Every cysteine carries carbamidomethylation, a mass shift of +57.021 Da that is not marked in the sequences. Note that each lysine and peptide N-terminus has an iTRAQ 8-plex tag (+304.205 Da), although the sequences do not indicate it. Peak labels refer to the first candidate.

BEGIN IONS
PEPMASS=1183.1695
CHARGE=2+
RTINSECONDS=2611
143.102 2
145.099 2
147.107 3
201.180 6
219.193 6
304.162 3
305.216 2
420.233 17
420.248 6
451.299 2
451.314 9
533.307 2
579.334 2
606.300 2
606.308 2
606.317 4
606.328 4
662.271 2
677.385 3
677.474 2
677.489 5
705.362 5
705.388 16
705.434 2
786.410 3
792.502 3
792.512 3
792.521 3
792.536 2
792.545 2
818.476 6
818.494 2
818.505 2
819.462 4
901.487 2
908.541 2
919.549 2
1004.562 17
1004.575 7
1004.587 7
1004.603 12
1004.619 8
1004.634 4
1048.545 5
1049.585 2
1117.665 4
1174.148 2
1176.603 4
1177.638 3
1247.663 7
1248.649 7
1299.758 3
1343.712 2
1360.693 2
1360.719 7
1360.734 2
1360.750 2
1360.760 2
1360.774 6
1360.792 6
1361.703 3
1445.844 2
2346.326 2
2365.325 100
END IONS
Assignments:
451.314 → y1
677.489 → y3
792.512 → y4
1004.587 → y6
1117.665 → y7
1445.844 → y10
420.233 → b1
606.317 → b2
705.388 → b3
818.476 → b4
1048.545 → b6
1176.603 → b7
1247.663 → b8
1360.734 → b9
1299.758 → y9-17
1343.712 → b9-17
677.385 → a3
1174.148 → parent-17^2+
Call: DWVLTEQALPN(deam)DLLK selected as M+1 (confidence 90%)
Modified residues: deamidation on N11; Chemical formula: C94[13C]14H174N24[15N]2O32; Calculated monoisotopic mass: 2363.3198 Da; Share of listed intensity explained: 27%; Neutral mass: 2364.324 Da (M+1 peak)

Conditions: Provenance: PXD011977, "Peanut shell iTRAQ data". Taxon: Arachis hypogaea. Sample details: run type: fraction series; material: shell; extract: high-pH reversed-phase peptide fraction; itraq channels: mixed treatment conditions. Enzyme: trypsin. Instrument: TripleTOF 5600.